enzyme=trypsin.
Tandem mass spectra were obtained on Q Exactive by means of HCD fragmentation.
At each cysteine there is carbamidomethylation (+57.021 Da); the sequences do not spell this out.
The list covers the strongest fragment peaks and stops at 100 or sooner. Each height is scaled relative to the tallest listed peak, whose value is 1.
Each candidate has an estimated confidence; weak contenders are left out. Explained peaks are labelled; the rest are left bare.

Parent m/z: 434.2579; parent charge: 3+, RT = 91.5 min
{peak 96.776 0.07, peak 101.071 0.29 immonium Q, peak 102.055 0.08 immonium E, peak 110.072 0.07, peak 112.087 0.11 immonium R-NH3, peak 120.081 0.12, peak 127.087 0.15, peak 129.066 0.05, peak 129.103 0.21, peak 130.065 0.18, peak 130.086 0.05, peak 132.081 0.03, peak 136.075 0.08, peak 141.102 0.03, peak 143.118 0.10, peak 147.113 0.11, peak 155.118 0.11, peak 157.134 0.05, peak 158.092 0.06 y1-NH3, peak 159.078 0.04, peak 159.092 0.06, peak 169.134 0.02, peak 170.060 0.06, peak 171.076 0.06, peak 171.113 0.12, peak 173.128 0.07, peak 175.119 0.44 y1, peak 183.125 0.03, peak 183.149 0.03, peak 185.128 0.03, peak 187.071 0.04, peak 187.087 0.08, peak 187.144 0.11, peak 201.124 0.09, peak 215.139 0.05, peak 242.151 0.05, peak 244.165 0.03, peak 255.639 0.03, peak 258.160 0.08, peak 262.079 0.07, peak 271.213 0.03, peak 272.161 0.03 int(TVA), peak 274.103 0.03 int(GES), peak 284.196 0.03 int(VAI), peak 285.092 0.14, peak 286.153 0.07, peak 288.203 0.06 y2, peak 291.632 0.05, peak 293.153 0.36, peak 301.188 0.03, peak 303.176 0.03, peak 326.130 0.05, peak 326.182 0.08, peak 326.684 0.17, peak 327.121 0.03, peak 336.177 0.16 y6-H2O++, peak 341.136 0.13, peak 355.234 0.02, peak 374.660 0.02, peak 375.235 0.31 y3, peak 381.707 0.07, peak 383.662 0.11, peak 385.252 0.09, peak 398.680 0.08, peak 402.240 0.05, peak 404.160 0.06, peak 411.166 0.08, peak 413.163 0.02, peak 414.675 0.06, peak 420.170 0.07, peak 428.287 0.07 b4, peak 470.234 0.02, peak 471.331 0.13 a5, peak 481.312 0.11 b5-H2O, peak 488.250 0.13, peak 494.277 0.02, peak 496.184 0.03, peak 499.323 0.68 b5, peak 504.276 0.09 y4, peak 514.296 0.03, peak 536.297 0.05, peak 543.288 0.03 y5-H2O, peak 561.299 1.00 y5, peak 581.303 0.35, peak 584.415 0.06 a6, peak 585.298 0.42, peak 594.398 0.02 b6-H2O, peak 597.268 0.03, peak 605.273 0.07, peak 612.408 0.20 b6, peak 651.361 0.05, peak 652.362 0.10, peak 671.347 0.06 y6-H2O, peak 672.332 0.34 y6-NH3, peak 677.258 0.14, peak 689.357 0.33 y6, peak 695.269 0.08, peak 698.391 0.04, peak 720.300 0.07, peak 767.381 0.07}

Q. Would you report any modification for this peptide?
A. No modifications to list.

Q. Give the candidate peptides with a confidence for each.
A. KVTVAIQGESLR, confident

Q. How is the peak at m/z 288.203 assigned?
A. The peak at m/z 288.203 comes from y2, that is, the last 2 residues (LR), charge 1+.